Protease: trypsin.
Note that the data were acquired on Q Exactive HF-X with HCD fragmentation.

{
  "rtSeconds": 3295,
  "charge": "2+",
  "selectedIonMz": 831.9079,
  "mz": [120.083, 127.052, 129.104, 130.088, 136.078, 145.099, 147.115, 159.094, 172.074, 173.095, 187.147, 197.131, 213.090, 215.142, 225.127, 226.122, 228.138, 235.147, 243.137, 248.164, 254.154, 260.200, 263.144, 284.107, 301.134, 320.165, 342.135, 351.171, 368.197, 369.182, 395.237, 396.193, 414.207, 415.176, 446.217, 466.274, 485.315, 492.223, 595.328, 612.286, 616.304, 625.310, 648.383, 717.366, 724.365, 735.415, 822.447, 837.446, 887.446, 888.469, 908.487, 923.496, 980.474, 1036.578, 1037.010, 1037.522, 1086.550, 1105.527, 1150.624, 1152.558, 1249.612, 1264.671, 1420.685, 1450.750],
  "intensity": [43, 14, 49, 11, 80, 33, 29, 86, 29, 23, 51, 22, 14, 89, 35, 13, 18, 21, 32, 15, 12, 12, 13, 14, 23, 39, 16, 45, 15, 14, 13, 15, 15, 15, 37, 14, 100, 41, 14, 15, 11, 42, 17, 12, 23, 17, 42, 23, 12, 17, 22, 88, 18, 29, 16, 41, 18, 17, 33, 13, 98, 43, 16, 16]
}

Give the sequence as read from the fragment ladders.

The precursor appears at m/z 831.9079 with charge 2+; its neutral mass is 1661.801 Da.

y ladder from the C-terminus, baseline water + proton = 19.018:
y1 147.115: +128.097 = K
y2 248.164: +101.049 = T
y3 395.237: +147.073 = F
y4 466.274: +71.037 = A
y6 724.365: +258.091 = a gap consistent with E + E
y7 837.446: +113.081 = L/I
y8 908.487: +71.041 = A
y9 1037.522: +129.035 = E
y10 1152.558: +115.036 = D
y11 1249.612: +97.054 = P
y13 1420.685: +171.073 = a gap that fits G + N (order open)
Going from the last y ion to the whole peptide (MH+): 242.12 = a gap that fits E + L/I, or K + N (order open)

The b series is read from the N-terminus and starts from a proton (1.007):
b2 243.137: +242.130 = a gap that fits E + L/I, or K + N (order open)
b4 414.207: +171.070 = a gap that fits G + N (order open)

Reading, N- to C-terminus: (242.130 Da)(171.070 Da)PDEAL(258.091 Da)AFTK (unresolved stretches are given as masses). Any L could be I.

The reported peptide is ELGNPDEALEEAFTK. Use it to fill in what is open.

The gap of 242.130 is EL, calculated 242.127.
The gap of 171.070 is GN, calculated 171.064.
The gap of 258.091 is EE, calculated 258.085.
Its calculated mass is 1661.778 Da, and the precursor gives 1661.801.

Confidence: 99%
Ion assignments: 120.083 -> F immonium, 129.104 -> y1-H2O, 130.088 -> y1-NH3, 147.115 -> y1, 215.142 -> a2, 225.127 -> b2-H2O, 243.137 -> b2, 248.164 -> y2, 320.165 -> int(AFT), 342.135 -> int(PDE), 395.237 -> y3, 396.193 -> b4-H2O, 414.207 -> b4, 466.274 -> y4, 616.304 -> y11-H2O^2, 625.310 -> y11^2, 724.365 -> y6, 837.446 -> y7, 908.487 -> y8, 1037.522 -> y9, 1152.558 -> y10, 1249.612 -> y11, 1420.685 -> y13